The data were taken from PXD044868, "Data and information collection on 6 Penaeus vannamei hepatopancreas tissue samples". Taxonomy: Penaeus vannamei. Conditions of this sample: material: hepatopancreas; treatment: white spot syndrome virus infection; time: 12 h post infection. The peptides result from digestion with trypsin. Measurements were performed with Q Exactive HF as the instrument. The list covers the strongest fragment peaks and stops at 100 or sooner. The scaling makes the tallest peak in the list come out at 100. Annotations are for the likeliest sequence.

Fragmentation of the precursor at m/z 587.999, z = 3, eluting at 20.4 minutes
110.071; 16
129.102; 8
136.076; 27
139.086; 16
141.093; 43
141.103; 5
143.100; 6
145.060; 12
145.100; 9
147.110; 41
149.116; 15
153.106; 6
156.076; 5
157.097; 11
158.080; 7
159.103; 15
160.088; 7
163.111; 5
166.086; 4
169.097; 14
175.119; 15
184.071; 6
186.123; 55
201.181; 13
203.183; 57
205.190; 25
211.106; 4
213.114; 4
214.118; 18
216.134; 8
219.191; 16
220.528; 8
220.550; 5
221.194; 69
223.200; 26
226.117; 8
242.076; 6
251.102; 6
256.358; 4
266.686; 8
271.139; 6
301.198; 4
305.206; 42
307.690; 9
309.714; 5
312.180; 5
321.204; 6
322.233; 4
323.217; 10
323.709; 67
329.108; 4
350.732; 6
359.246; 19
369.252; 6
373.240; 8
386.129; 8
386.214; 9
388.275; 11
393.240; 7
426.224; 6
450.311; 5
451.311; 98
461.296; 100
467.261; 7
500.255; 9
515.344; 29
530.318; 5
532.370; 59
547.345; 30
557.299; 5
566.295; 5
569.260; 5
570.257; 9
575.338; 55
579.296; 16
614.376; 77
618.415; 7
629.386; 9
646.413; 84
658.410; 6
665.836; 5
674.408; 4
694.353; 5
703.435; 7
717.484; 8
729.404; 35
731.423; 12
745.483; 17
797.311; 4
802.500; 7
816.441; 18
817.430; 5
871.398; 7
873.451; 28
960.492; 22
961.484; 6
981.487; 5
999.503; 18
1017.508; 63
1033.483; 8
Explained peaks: 451.311 = y1 +K[+304.2054], 614.376 = y2 +Y, 307.690 = y2(2+), 729.404 = y3 +D, 816.441 = y4 +S, 873.451 = y5 +G, 960.492 = y6 +S, 1017.508 = y7 +G, 532.370 = b2 +VK[+304.2054], 266.686 = b2(2+), 646.413 = b3 +N, 323.709 = b3(2+), 745.483 = b4 +V, 373.240 = b4(2+), 802.500 = b5 +G, 999.503 = y7-H2O, 500.255 = y7-H2O(2+), 515.344 = b2-NH3, 629.386 = b3-NH3, 393.240 = b5-NH3(2+), 566.295 = b9-NH3(2+), 618.415 = a3, 717.484 = a4, 129.102 = int(VG-CO), 145.060 = int(GS), 157.097 = int(VG), 186.123 = int(NV-CO), 214.118 = int(NV), 271.139 = int(NVG), 547.345 = int(K[+304.2054]N), 703.435 = int(K[+304.2054]NVG), 136.076 = Y immonium
Candidate peptides:
#1 VK[+304.2054]NVGSGSDYK[+304.2054], 99%
Modifications: an iTRAQ 8-plex tag on K2 and an iTRAQ 8-plex tag on K11
Molecular formula: C63[13C]14H128N20[15N]2O24
Cleavages seen: 9 of 10
Order not fixed by the main ion series: V1-K2